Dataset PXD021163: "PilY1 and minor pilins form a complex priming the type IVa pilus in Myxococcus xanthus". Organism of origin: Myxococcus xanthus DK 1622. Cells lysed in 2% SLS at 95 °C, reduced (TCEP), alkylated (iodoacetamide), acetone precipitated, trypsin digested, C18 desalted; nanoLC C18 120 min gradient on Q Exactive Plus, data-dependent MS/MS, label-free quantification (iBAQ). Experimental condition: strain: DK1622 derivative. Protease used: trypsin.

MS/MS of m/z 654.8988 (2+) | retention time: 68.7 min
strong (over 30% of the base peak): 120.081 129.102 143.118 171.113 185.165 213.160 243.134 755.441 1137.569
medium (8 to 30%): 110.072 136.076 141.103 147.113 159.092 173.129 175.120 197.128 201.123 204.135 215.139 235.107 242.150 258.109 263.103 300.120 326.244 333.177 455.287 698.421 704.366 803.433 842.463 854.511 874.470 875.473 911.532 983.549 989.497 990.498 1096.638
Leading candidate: VLLEVGPGQVLGK
Certainty: confident
Formula: C60H105N15O17
Monoisotopic mass: 1307.7813 Da
Error: +1.3 ppm
Matched intensity: 35%
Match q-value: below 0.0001
From protein: Polyketide synthase type I (MXAN_3621, Q1D6B5)
Location: 839-851
Species: Myxococcus xanthus
Residues the ladder does not order: V1-L2, P7-L11
Fragment annotation:
m/z 147.11: y1
m/z 204.14: y2
m/z 698.42: y7
m/z 755.44: y8
m/z 854.51: y9
m/z 983.55: y10
m/z 1096.64: y11
m/z 213.16: b2
m/z 326.24: b3
m/z 455.29: b4
m/z 129.10: y1-H2O
m/z 185.17: a2